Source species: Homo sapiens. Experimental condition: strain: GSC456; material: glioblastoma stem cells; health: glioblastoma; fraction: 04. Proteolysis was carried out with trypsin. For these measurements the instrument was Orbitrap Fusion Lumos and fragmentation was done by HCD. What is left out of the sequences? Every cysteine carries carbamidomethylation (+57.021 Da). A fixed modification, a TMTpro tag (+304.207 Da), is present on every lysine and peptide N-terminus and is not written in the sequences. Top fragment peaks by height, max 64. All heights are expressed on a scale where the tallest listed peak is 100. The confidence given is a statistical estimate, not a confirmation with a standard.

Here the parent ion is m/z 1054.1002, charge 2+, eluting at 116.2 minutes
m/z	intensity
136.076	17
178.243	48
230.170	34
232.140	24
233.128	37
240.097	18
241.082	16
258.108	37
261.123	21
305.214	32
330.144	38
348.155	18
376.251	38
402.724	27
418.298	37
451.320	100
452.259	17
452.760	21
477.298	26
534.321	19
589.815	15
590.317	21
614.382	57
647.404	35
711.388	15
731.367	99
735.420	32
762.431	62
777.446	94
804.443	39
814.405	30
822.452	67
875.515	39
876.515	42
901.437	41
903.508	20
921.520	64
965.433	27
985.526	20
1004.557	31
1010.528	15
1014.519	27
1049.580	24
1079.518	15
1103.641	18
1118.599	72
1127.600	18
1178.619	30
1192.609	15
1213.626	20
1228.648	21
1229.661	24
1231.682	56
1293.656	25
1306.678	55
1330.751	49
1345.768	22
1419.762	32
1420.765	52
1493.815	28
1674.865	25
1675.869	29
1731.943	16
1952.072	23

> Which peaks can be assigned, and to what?
y1 +K: 451.32
y2 +Y: 614.38
y3 +Y: 777.45
y4 +V: 876.52
y6 +NI: 1103.64
y8 +LE: 1345.77
y12: 1731.94
b1 +A: 376.25
b2 +T: 477.30
b3 +G: 534.32
b4 +I: 647.40
b5 +D: 762.43
b6 +L: 875.52
b7 +E: 1004.56
b8 +N: 1118.60
b9 +I: 1231.68
b10 +V: 1330.75
b11 +Y: 1493.82
imm. Y: 136.08
tag ion: 305.21

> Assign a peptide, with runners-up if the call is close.
ATGIDLENIVYYK
How sure: 99%
Looks chimeric with: LSTESVQEQLPYSVTLISM[Oxidation]PATTEGR (3+), giving y2 232.14, y7 731.37, b4 735.42, b5 822.45, b6 921.52, y9 965.43, b7 1049.58, b8 1178.62, b9 1306.68, b10 1419.76